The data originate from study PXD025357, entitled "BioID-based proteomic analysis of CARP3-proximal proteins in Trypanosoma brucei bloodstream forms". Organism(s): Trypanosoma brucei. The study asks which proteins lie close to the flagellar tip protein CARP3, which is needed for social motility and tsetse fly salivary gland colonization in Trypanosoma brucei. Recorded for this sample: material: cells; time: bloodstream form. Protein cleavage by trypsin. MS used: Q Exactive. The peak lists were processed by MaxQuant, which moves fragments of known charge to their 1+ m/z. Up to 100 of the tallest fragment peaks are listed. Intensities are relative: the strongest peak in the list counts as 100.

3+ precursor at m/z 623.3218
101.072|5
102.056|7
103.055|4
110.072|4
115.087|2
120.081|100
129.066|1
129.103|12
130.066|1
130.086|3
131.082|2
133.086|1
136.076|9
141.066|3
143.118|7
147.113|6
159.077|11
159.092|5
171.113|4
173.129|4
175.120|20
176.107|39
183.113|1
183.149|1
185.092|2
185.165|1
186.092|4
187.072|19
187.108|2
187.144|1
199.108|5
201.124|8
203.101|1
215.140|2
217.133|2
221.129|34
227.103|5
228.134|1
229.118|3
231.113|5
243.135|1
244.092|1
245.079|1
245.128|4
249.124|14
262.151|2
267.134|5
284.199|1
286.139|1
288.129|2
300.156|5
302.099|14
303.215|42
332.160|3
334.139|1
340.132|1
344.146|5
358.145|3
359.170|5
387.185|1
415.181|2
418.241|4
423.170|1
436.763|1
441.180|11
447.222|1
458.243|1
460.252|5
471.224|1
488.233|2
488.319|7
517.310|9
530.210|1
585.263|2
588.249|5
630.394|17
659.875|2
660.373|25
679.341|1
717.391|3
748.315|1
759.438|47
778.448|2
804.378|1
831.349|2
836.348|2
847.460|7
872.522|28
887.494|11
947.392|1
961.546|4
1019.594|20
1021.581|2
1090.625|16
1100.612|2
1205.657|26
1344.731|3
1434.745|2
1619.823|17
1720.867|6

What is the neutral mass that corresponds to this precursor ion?
Mass (neutral) 1866.944 Da, computed as (m/z − 1.00728) × 3.

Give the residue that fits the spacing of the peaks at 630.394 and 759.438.
Measured gap 129.044 versus residue mass 129.043: a match to glutamate (E).

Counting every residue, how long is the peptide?
Residue count: 16.

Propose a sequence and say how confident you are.
FTGEDLDAFLEIVDKR
Assignment confidence: firm, 99%

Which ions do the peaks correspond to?
imm E (102.056) | imm F (120.081) | internal-TG-CO (131.082) | internal-TG-H2O (141.066) | internal-TG (159.077) | y1 (175.120) | internal-GE (187.072) | internal-DL-CO (201.124) | internal-LE-CO (215.140) | a2 (221.129) | internal-DL (229.118) | b2-H2O (231.113) | internal-LE (243.135) | internal-ED (245.079) | b2 (249.124) | internal-LDA (300.156) | internal-GED (302.099) | y2 (303.215) | internal-DAF (334.139) | internal-DLD (344.146) | internal-GEDL (415.181) | y3 (418.241) | y7++ (436.763) | internal-LDAF (447.222) | y4 (517.310) | y5 (630.394) | y11++ (659.875) | y12++ (717.391) | y6 (759.438) | b8-H2O (831.349) | y7 (872.522) | y8 (1019.594) | y9 (1090.625) | y10 (1205.657) | y14 (1619.823) | y15 (1720.867)

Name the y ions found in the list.
y1, y2, y3, y4, y5, y6, y7, y8, y9, y10, y11, y12, y14 and y15.

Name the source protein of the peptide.
Uncharacterized protein (TB927.1.1500, Q4GZ71), residues 81 to 96.